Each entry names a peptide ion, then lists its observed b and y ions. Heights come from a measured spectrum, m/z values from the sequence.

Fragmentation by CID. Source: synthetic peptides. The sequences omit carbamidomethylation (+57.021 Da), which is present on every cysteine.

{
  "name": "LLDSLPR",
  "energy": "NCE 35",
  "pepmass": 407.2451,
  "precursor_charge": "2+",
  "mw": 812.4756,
  "mz": [700.399, 639.371, 587.315, 542.318, 472.288, 429.234, 385.256, 350.703, 342.202, 294.161, 272.172, 227.175, 175.119],
  "intensity": [41, 4, 1000, 31, 105, 23, 45, 13, 78, 16, 87, 336, 12],
  "ann": ["y(6)", "b(6)", "y(5)", "b(5)", "y(4)", "b(4)", "y(3)", "y(6)++", "b(3)", "y(5)++", "y(2)", "b(2)", "y(1)"]
}

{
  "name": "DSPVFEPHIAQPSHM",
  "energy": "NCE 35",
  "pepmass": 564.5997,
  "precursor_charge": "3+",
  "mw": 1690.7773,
  "mz": [1293.604, 1022.494, 1017.493, 920.441, 909.410, 783.382, 772.351, 771.870, 745.366, 703.341, 696.840, 675.298, 670.298, 659.825, 647.306, 611.299, 599.261, 573.772, 547.269, 546.256, 509.250, 471.202, 460.724, 455.209, 399.187, 392.195, 374.149, 300.134, 300.119, 287.117, 236.105, 203.066],
  "intensity": [1, 1, 1, 1, 2, 22, 35, 40, 593, 13, 216, 94, 158, 8, 1000, 8, 11, 146, 61, 106, 370, 36, 30, 1, 41, 5, 7, 9, 9, 9, 4, 23],
  "ann": ["y(11)", "b(9)", "y(9)", "y(8)", "b(8)", "y(7)", "b(7)", "b(14)++", "y(13)++", "b(13)++", "y(12)++", "b(6)", "y(6)", "b(12)++", "y(11)++", "b(11)++", "y(5)", "y(10)++", "b(10)++", "b(5)", "y(9)++", "y(4)", "y(8)++", "b(8)++", "b(4)", "y(7)++", "y(3)", "y(5)++", "b(3)", "y(2)", "y(4)++", "b(2)"]
}

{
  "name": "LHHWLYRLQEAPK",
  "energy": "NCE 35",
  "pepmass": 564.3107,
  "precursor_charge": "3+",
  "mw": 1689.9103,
  "mz": [1303.716, 1247.680, 1119.621, 1117.636, 1006.537, 1004.552, 850.436, 841.489, 789.420, 724.383, 720.891, 688.865, 687.373, 685.388, 652.362, 624.343, 574.288, 572.304, 503.772, 502.780, 444.245, 425.722, 421.248, 388.209, 344.190, 343.198, 315.203, 251.150, 244.166],
  "intensity": [3, 1, 1, 6, 1, 2, 6, 5, 20, 112, 1000, 67, 36, 17, 115, 15, 10, 7, 27, 9, 15, 12, 11, 34, 4, 3, 33, 177, 22],
  "ann": ["y(10)", "b(9)", "b(8)", "y(9)", "b(7)", "y(8)", "b(6)", "y(7)", "y(12)++", "b(11)++", "y(11)++", "b(10)++", "b(5)", "y(6)", "y(10)++", "b(9)++", "b(4)", "y(5)", "b(7)++", "y(8)++", "y(4)", "b(6)++", "y(7)++", "b(3)", "b(5)++", "y(6)++", "y(3)", "b(2)", "y(2)"]
}

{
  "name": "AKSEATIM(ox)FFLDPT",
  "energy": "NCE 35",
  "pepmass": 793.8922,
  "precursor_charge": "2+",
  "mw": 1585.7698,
  "mz": [1387.645, 1370.666, 1300.613, 1255.639, 1171.570, 1142.555, 1100.533, 999.486, 995.487, 886.401, 848.418, 758.374, 739.366, 734.363, 701.383, 685.837, 628.323, 592.298, 588.299, 571.781, 498.247, 487.251, 445.229, 416.214, 351.195, 332.145, 287.171, 217.118],
  "intensity": [38, 1000, 18, 397, 35, 122, 92, 66, 160, 244, 140, 63, 121, 90, 290, 150, 31, 107, 63, 21, 15, 59, 30, 20, 2, 143, 11, 1],
  "ann": ["y(12)", "b(12)", "y(11)", "b(11)", "y(10)", "b(10)", "y(9)", "y(8)", "b(9)", "y(7)", "b(8)", "y(13)++", "y(6)", "b(13)++", "b(7)", "b(12)++", "b(11)++", "y(5)", "b(6)", "b(10)++", "b(9)++", "b(5)", "y(4)", "b(4)", "b(7)++", "y(3)", "b(3)", "y(2)"]
}

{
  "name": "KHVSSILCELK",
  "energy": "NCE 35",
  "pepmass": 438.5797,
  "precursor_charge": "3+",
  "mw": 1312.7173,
  "mz": [1054.535, 1048.571, 949.502, 925.492, 862.470, 775.438, 765.462, 662.354, 652.378, 593.318, 584.313, 549.270, 539.294, 527.771, 524.789, 475.255, 463.250, 452.262, 389.239, 388.223, 383.235, 365.230, 331.681, 326.692, 275.139, 270.150, 266.161, 260.197, 226.634, 195.123, 183.118, 147.113],
  "intensity": [5, 1, 7, 5, 29, 37, 40, 943, 322, 64, 129, 1000, 129, 200, 39, 43, 72, 66, 74, 119, 363, 134, 514, 352, 73, 42, 38, 242, 39, 3, 14, 34],
  "ann": ["b(9)", "y(9)", "y(8)", "b(8)", "y(7)", "y(6)", "b(7)", "y(5)", "b(6)", "y(10)++", "b(10)++", "y(4)", "b(5)", "b(9)++", "y(9)++", "y(8)++", "b(8)++", "b(4)", "y(3)", "y(6)++", "b(7)++", "b(3)", "y(5)++", "b(6)++", "y(4)++", "b(5)++", "b(2)", "y(2)", "b(4)++", "y(3)++", "b(3)++", "y(1)"]
}

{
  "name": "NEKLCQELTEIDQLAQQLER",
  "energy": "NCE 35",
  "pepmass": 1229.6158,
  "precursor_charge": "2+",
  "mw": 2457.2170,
  "mz": [1973.960, 1913.927, 1813.929, 1785.869, 1714.832, 1685.870, 1601.748, 1556.828, 1473.689, 1443.744, 1358.662, 1342.696, 1245.578, 1213.654, 1172.594, 1116.535, 1100.569, 1078.039, 1044.026, 1021.497, 1015.488, 987.483, 985.543, 957.467, 907.468, 902.404, 893.438, 857.919, 857.484, 843.439, 801.377, 773.361, 744.400, 737.348, 722.376, 673.363, 645.302, 623.293, 607.330, 545.304, 485.272, 417.246, 372.188],
  "intensity": [214, 76, 101, 69, 150, 224, 70, 399, 550, 624, 270, 426, 134, 530, 57, 167, 798, 14, 35, 19, 193, 70, 1000, 29, 26, 116, 14, 240, 240, 14, 12, 80, 452, 13, 18, 181, 58, 13, 31, 132, 115, 48, 25],
  "ann": ["y(16)", "b(16)", "y(15)", "b(15)", "b(14)", "y(14)", "b(13)", "y(13)", "b(12)", "y(12)", "b(11)", "y(11)", "b(10)", "y(10)", "y(19)++", "b(9)", "y(9)", "b(18)++", "y(17)++", "b(17)++", "b(8)", "y(16)++", "y(8)", "b(16)++", "y(15)++", "b(7)", "b(15)++", "b(14)++", "y(7)", "y(14)++", "b(13)++", "b(6)", "y(6)", "b(12)++", "y(12)++", "y(5)", "b(5)", "b(10)++", "y(10)++", "y(4)", "b(4)", "y(3)", "b(3)"]
}

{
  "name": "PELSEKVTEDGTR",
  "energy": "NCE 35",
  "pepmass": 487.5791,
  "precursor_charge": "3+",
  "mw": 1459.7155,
  "mz": [1121.543, 1034.511, 1013.515, 905.469, 884.472, 783.425, 777.374, 684.356, 682.339, 678.305, 643.809, 617.817, 593.285, 577.258, 564.775, 561.275, 556.261, 517.759, 507.261, 453.238, 448.215, 442.740, 427.219, 392.216, 389.190, 342.682, 340.187, 339.656, 333.188, 289.132, 276.167, 227.103, 175.119, 167.098],
  "intensity": [1, 3, 2, 8, 5, 16, 60, 70, 341, 281, 4, 1000, 5, 106, 57, 265, 43, 29, 12, 59, 109, 39, 10, 59, 27, 13, 67, 15, 105, 4, 5, 162, 11, 1],
  "ann": ["y(10)", "y(9)", "b(9)", "y(8)", "b(8)", "b(7)", "y(7)", "b(6)", "y(12)++", "y(6)", "b(12)++", "y(11)++", "b(11)++", "y(5)", "b(10)++", "y(10)++", "b(5)", "y(9)++", "b(9)++", "y(8)++", "y(4)", "b(8)++", "b(4)", "b(7)++", "y(7)++", "b(6)++", "b(3)", "y(6)++", "y(3)", "y(5)++", "y(2)", "b(2)", "y(1)", "y(3)++"]
}

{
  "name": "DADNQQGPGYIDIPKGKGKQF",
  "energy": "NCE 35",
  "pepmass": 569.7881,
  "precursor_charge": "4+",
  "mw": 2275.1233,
  "mz": [1274.528, 1159.501, 1117.636, 1046.417, 1045.537, 1002.609, 931.002, 899.442, 889.525, 883.354, 866.973, 835.394, 826.333, 806.884, 802.943, 792.473, 774.433, 729.280, 725.906, 704.355, 672.258, 664.378, 661.669, 618.971, 615.864, 607.356, 578.318, 559.322, 544.200, 535.631, 516.624, 501.808, 484.273, 479.261, 465.266, 445.266, 422.240, 416.141, 410.912, 396.740, 373.217, 334.875, 304.182, 302.098, 297.180, 294.145, 264.829, 240.134, 222.131, 203.124, 187.071, 166.086],
  "intensity": [8, 2, 3, 22, 1, 2, 7, 5, 15, 23, 53, 5, 14, 8, 493, 17, 563, 72, 249, 147, 140, 11, 27, 26, 473, 41, 91, 364, 189, 1000, 789, 214, 25, 30, 73, 101, 21, 61, 104, 21, 43, 33, 6, 52, 7, 10, 6, 22, 5, 6, 72, 18],
  "ann": ["b(12)", "b(11)", "y(10)", "b(10)", "y(19)++", "y(9)", "y(17)++", "b(17)++", "y(8)", "b(9)", "y(16)++", "b(16)++", "b(8)", "b(15)++", "y(15)++", "y(7)", "y(14)++", "b(7)", "y(13)++", "b(20)+++", "b(6)", "y(6)", "b(19)+++", "b(18)+++", "y(11)++", "y(5)", "y(16)+++", "y(10)++", "b(5)", "y(15)+++", "y(14)+++", "y(9)++", "y(13)+++", "y(4)", "y(12)+++", "y(8)++", "y(3)", "b(4)", "y(11)+++", "y(7)++", "y(10)+++", "y(9)+++", "y(5)++", "b(3)", "y(8)+++", "y(2)", "y(7)+++", "y(4)++", "y(6)+++", "y(5)+++", "b(2)", "y(1)"]
}

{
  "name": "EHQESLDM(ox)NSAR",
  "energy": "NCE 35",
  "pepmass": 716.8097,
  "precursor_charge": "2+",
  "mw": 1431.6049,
  "mz": [1258.500, 1187.463, 1166.511, 1100.431, 1038.452, 986.388, 909.409, 839.353, 822.377, 724.326, 709.293, 652.288, 611.242, 594.266, 594.235, 583.759, 550.719, 524.210, 519.730, 447.231, 420.180, 411.692, 395.167, 355.150, 333.188, 267.109, 246.156],
  "intensity": [53, 12, 415, 15, 338, 32, 483, 130, 219, 42, 1000, 186, 49, 271, 271, 96, 4, 88, 1, 76, 1, 4, 109, 20, 67, 193, 29],
  "ann": ["b(11)", "b(10)", "y(10)", "b(9)", "y(9)", "b(8)", "y(8)", "b(7)", "y(7)", "b(6)", "y(6)", "y(11)++", "b(5)", "y(5)", "b(10)++", "y(10)++", "b(9)++", "b(4)", "y(9)++", "y(4)", "b(7)++", "y(7)++", "b(3)", "y(6)++", "y(3)", "b(2)", "y(2)"]
}

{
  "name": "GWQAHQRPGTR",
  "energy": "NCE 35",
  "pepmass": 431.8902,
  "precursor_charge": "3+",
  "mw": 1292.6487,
  "mz": [864.422, 714.401, 708.321, 618.821, 586.342, 580.263, 560.276, 525.781, 509.752, 481.241, 461.752, 443.204, 430.241, 426.233, 372.167, 357.704, 333.188, 293.675, 276.167, 244.108, 215.624, 175.119, 167.098],
  "intensity": [1, 1, 7, 1, 2, 29, 4, 713, 13, 1, 293, 17, 2, 1000, 40, 121, 12, 16, 15, 158, 3, 17, 8],
  "ann": ["b(7)", "y(6)", "b(6)", "y(10)++", "y(5)", "b(5)", "b(10)++", "y(9)++", "b(9)++", "b(8)++", "y(8)++", "b(4)", "y(4)", "y(7)++", "b(3)", "y(6)++", "y(3)", "y(5)++", "y(2)", "b(2)", "y(4)++", "y(1)", "y(3)++"]
}

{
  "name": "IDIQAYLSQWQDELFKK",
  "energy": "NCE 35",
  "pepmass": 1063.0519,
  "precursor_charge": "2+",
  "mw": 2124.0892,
  "mz": [1978.991, 1896.985, 1850.896, 1783.901, 1703.828, 1655.843, 1590.743, 1584.806, 1461.701, 1421.742, 1346.674, 1308.658, 1221.626, 1218.615, 1093.568, 1032.536, 1006.510, 989.999, 948.996, 907.488, 904.477, 892.454, 828.425, 817.445, 792.906, 779.430, 711.375, 704.361, 664.403, 611.317, 547.287, 541.298, 535.360, 470.261, 422.276, 342.202],
  "intensity": [3, 5, 36, 15, 24, 178, 50, 354, 66, 543, 35, 1000, 185, 87, 371, 173, 105, 60, 899, 152, 59, 140, 139, 121, 93, 161, 19, 214, 248, 9, 4, 57, 80, 21, 52, 13],
  "ann": ["b(16)", "y(15)", "b(15)", "y(14)", "b(14)", "y(13)", "b(13)", "y(12)", "b(12)", "y(11)", "b(11)", "y(10)", "y(9)", "b(10)", "y(8)", "b(9)", "y(16)++", "b(16)++", "y(15)++", "y(7)", "b(8)", "y(14)++", "y(13)++", "b(7)", "y(12)++", "y(6)", "y(11)++", "b(6)", "y(5)", "y(9)++", "y(8)++", "b(5)", "y(4)", "b(4)", "y(3)", "b(3)"]
}

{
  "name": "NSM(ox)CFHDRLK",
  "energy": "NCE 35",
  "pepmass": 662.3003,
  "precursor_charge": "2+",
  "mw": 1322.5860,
  "mz": [1209.550, 1177.488, 1122.518, 1064.404, 975.483, 908.303, 815.452, 793.276, 668.384, 656.217, 605.279, 589.247, 561.763, 532.705, 531.325, 509.148, 488.245, 454.655, 416.298, 408.230, 397.141, 349.118, 334.696, 260.197, 202.082],
  "intensity": [9, 143, 48, 159, 187, 626, 204, 188, 169, 153, 440, 832, 250, 390, 516, 81, 68, 20, 1000, 121, 11, 62, 18, 103, 23],
  "ann": ["y(9)", "b(9)", "y(8)", "b(8)", "y(7)", "b(7)", "y(6)", "b(6)", "y(5)", "b(5)", "y(9)++", "b(9)++", "y(8)++", "b(8)++", "y(4)", "b(4)", "y(7)++", "b(7)++", "y(3)", "y(6)++", "b(6)++", "b(3)", "y(5)++", "y(2)", "b(2)"]
}

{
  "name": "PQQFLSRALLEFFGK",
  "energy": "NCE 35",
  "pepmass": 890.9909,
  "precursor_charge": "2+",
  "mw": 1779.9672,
  "mz": [1683.922, 1634.869, 1577.848, 1555.863, 1430.779, 1427.805, 1283.711, 1280.736, 1167.652, 1154.668, 1080.620, 1041.584, 928.500, 924.519, 857.463, 853.482, 842.464, 817.938, 789.427, 778.435, 740.398, 715.893, 714.406, 642.359, 640.872, 627.314, 614.330, 584.330, 577.838, 521.296, 501.246, 498.271, 464.754, 462.763, 429.235, 427.245, 354.177, 351.203],
  "intensity": [1, 70, 240, 83, 438, 114, 1000, 126, 201, 728, 66, 554, 153, 98, 177, 117, 126, 93, 94, 295, 374, 428, 41, 424, 17, 397, 54, 18, 96, 115, 199, 510, 34, 11, 24, 6, 87, 256],
  "ann": ["y(14)", "b(14)", "b(13)", "y(13)", "b(12)", "y(12)", "b(11)", "y(11)", "y(10)", "b(10)", "y(9)", "b(9)", "b(8)", "y(8)", "b(7)", "y(7)", "y(14)++", "b(14)++", "b(13)++", "y(13)++", "y(6)", "b(12)++", "y(12)++", "b(11)++", "y(11)++", "y(5)", "b(5)", "y(10)++", "b(10)++", "b(9)++", "b(4)", "y(4)", "b(8)++", "y(8)++", "b(7)++", "y(7)++", "b(3)", "y(3)"]
}